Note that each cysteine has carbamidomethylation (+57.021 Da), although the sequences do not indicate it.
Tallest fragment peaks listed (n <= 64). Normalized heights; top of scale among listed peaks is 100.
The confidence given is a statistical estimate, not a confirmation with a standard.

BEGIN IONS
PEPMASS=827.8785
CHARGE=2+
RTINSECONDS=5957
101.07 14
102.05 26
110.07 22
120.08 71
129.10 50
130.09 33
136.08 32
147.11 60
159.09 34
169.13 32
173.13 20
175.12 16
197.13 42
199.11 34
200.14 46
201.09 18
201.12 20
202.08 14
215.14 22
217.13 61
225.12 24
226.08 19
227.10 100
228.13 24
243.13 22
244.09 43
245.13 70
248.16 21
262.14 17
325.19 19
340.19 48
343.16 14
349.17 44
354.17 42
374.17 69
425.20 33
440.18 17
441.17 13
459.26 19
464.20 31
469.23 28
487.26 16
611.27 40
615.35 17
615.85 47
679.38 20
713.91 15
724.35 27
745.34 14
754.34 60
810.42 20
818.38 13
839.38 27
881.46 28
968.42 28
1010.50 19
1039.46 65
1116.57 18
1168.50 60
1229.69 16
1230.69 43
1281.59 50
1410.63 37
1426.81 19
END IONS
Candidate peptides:
  FPELEAEDIFDSDK: confident, 99%
Mods: none; Formula: C74H107N15O28; Monoisotopic mass: 1653.7410 Da; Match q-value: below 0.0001; Species: Homo sapiens; Residues whose order the peaks leave open: none
Assignments:
imm(E)	102.05
imm(F)	120.08
y1-18	129.10
y1-17	130.09
y1	147.11
int(PE-28)	199.11
int(EA)	201.09
int(EL-28)	215.14
a2	217.13
int(EL-18)	225.12
int(PE)	227.10
int(EL)	243.13
b2	245.13
y2	262.14
int(PEL)	340.19
y3	349.17
b3	374.17
a4	459.26
y4	464.20
int(PELE)	469.23
b4	487.26
y5	611.27
y6	724.35
y13-18^2	745.34
y13^2	754.34
y7	839.38
y8	968.42
y9	1039.46
y10	1168.50
y11	1281.59
y12	1410.63

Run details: Organisms in this study: Homo sapiens and Mus musculus. Conditions of this sample: material: pancreatic islets. Peptides were produced with trypsin as the protease. Instrument: Q Exactive; fragmentation: HCD.